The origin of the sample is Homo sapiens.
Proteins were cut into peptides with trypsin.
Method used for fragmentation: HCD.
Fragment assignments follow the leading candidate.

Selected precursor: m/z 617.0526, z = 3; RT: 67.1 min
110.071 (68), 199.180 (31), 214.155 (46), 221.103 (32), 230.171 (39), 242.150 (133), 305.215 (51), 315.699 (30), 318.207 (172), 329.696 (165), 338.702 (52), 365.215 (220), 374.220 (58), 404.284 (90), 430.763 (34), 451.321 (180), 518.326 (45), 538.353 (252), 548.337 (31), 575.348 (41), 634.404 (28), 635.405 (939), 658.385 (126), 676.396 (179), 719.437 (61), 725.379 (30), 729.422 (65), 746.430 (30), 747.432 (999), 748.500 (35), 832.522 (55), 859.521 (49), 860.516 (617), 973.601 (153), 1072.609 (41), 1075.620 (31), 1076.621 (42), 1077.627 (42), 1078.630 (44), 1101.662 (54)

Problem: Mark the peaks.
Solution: 451.321 -> y1; 538.353 -> y2; 635.405 -> y3; 318.207 -> y3++; 404.284 -> b1; 518.326 -> b2; 575.348 -> b3; 676.396 -> b4; 747.432 -> b5; 860.516 -> b6; 973.601 -> b7; 1101.662 -> b8; 859.521 -> y5-NH3; 658.385 -> b4-H2O; 729.422 -> b5-H2O; 719.437 -> a5; 832.522 -> a6; 214.155 -> internal IQ-CO; 242.150 -> internal IQ; 305.215 -> whole tag

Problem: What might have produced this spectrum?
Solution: [TMTpro]-VNGTAIIQLPSK[TMTpro]
Confidence: firm, 99%

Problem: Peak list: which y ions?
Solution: y1, y2 and y3.

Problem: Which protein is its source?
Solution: Large ribosomal subunit protein uL2m (MRPL2, Q5T653), residues 220 to 231.